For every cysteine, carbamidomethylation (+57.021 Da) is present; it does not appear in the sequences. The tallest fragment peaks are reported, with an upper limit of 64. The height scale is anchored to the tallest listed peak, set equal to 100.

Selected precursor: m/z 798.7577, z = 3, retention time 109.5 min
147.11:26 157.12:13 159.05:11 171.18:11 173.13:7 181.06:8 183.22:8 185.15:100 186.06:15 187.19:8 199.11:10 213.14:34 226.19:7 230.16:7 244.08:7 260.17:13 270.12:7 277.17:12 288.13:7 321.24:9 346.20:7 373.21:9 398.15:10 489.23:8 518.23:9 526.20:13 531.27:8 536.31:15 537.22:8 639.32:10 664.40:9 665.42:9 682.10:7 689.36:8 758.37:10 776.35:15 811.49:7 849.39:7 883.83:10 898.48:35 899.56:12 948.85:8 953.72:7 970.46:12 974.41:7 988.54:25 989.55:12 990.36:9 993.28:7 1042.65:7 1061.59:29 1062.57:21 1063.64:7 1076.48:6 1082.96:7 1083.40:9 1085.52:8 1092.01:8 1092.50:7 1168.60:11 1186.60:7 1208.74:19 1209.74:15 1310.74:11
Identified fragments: 147.11 [y1], 260.17 [y2], 373.21 [y3], 536.31 [y4], 664.40 [y5], 811.49 [y6], 898.48 [y7], 1061.59 [y8], 531.27 [y8(2+)], 1208.74 [y9], 776.35 [y13(2+)], 883.83 [y15(2+)], 1092.01 [y19(2+)], 213.14 [b2], 988.54 [b10], 1085.52 [b11], 1186.60 [b12], 970.46 [b10-18], 1168.60 [b12-18], 185.15 [a2], 899.56 [y7 isotope], 989.55 [b10 isotope], 1062.57 [y8 isotope], 1209.74 [y9 isotope]
Leading candidate: VIEGTKTDGSPTFYSFKYLIK (confidence 99%)
Modified residues: none
Intensity explained: 57%
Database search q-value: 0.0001
Organism: Mus musculus

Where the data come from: This sample is of Mus musculus origin. The enzyme used for digestion was trypsin. Expect fragment mass errors of up to 0.5 m/z.